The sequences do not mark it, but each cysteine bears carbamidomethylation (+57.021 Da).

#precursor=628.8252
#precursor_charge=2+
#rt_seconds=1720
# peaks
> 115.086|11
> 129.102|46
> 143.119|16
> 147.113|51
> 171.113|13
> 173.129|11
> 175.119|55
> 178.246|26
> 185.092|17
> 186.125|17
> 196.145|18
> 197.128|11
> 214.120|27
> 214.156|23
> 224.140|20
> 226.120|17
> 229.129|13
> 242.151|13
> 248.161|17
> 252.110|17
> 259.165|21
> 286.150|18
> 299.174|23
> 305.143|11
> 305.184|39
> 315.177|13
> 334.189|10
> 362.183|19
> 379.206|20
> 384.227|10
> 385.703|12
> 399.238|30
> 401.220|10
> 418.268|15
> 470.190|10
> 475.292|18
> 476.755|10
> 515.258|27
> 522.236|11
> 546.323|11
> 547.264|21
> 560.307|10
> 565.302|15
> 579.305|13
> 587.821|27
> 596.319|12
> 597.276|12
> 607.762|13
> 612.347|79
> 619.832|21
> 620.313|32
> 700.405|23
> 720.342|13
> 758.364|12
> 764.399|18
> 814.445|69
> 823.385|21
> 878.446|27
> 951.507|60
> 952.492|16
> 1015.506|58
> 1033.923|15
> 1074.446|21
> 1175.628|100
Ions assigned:
147.11  y1 +K
248.16  y2 +T
305.18  y3 +G
418.27  y4 +I
475.29  y5 +G
546.32  y6 +A
764.40  y8 +AM(ox)
878.45  y9 +N
1015.51  y10 +H
242.15  b2 +QL
379.21  b3 +H
129.10  y1-18
700.41  y8-64
814.45  y9-64
951.51  y10-64
224.14  b2-18
362.18  b3-17
547.26  b5-17
214.16  a2
620.31  precursor-17^2
299.17  internal AGIG
Interpretation: QLHNAM(ox)AGIGTK
Reliability: 99%
Mods: oxidation on M6 | Calculated monoisotopic mass: 1255.6343 Da | Neutral mass: 1255.636 Da | Stretches of unproven order: Q1-L2, A5-M6

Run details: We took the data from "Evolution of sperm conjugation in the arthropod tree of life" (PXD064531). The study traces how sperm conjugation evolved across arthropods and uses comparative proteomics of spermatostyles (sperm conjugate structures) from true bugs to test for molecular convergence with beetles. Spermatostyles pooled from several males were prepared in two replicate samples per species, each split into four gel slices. The sample: organism: Cuerna striata; material: spermatostyles (pooled from several males); extract: SDS-PAGE gel slice, in-gel tryptic digest; fraction: gel slice 4. Cleavage enzyme: trypsin. Mass spectrometer used: Orbitrap Fusion Lumos.